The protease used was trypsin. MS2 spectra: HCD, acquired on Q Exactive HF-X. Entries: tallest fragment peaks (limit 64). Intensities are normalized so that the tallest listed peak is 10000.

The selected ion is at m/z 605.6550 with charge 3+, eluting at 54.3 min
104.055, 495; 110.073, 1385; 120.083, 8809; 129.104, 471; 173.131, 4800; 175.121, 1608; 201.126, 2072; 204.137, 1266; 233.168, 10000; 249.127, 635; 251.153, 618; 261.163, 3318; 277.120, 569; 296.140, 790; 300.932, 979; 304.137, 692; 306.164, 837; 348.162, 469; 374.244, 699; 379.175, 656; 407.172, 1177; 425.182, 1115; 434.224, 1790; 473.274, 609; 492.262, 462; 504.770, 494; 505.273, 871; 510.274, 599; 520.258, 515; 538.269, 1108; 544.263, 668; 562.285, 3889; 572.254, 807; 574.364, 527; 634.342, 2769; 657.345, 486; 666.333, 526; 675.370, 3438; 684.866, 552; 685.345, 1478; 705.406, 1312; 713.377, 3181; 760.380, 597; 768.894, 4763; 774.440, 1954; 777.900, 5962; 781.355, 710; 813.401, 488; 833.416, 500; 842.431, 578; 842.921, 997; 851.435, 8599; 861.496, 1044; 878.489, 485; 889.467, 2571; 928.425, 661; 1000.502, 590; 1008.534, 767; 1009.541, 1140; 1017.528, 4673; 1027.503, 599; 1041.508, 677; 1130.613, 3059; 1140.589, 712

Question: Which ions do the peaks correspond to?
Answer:
175.121 y1
306.164 y2
434.224 y3
562.285 y4
675.370 y5
774.440 y6
889.467 y7
1017.528 y8
1130.613 y9
634.342 y10++
684.866 y11++
713.377 y12++
777.900 y13++
851.435 y14++
261.163 b2
685.345 b6
1041.508 b9
1140.589 b10
1000.502 y8-NH3
768.894 y13-H2O++
842.431 y14-H2O++
842.921 y14-NH3++
233.168 a2
657.345 a6
249.127 int(FE-CO)
251.153 int(HL)
277.120 int(FE)
296.140 int(GTH)
425.182 int(EGTH)
104.055 imm(M)
110.073 imm(H)
120.083 imm(F)

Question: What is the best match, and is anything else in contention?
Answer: IFEGTHLQDVLQQMR, probability 0.99
Likely co-fragmented peptide: SIM(+15.99)GVMSLGIGK, 2+, precursor 604.83. Ions: b2 201.126, y2 204.137, b3 348.162, y4 374.244, y6 574.364, y7 705.406, y9 861.496, y10 1008.534